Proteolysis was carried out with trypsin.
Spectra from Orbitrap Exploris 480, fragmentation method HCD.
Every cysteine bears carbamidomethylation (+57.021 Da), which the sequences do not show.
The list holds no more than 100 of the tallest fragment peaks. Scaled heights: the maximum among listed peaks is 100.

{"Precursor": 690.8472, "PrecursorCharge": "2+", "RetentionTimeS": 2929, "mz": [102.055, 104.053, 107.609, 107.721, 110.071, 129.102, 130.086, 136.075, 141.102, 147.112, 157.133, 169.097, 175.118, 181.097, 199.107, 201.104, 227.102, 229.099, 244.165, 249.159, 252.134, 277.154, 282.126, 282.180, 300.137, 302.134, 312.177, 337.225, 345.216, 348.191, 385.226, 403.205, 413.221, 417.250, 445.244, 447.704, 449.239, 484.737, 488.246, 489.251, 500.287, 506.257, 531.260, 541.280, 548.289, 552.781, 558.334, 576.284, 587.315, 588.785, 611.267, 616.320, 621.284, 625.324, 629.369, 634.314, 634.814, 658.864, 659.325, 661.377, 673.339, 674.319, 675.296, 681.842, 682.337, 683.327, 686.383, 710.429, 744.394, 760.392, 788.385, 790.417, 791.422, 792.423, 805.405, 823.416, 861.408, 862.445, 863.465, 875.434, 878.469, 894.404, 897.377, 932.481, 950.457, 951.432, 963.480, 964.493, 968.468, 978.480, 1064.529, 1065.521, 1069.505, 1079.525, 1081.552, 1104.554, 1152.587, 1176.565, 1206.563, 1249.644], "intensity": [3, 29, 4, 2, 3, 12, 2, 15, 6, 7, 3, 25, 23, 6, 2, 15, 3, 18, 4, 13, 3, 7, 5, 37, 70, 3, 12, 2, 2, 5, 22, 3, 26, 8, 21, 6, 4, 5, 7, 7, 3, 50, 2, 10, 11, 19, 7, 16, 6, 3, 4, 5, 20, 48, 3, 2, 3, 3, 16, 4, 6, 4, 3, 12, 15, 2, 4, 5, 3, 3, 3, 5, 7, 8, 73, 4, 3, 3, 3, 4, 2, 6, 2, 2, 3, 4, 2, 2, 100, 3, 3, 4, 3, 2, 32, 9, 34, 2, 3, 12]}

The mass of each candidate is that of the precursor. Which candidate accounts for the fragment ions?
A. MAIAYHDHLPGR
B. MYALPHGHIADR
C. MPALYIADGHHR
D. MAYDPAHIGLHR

Choose C, MPALYIADGHHR.

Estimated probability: 99%
What each peak is:
imm(M) 104.053
imm(H) 110.071
imm(Y) 136.075
int. PA-CO 141.102
int. PA 169.097
y1 175.118
a2 201.104
b2 229.099
int. LY-CO 249.159
int. LY 277.154
b3-H2O 282.126
int. PAL 282.180
b3 300.137
y2 312.177
int. ALY 348.191
a4 385.226
y7(2+) 403.205
b4 413.221
int. PALY 445.244
y3 449.239
y8(2+) 484.737
y4 506.257
y9(2+) 541.280
a5 548.289
b5 576.284
y11-H2O(2+) 616.320
y5 621.284
y11(2+) 625.324
int. PALYIA 629.369
y6-NH3 675.296
parent-H2O(2+) 681.842
parent-NH3(2+) 682.337
y7-NH3 788.385
y7 805.405
b8 875.434
y8-H2O 950.457
y8 968.468
y9-NH3 1064.529
b10 1069.505
y9 1081.552
y10 1152.587
b11 1206.563
y11 1249.644
Probably mixed in: GADRHEIDPDGGYVVSPER, 3+, precursor 690.33. Ions: y4 488.246, y5 587.315, y6 686.383, b8 894.404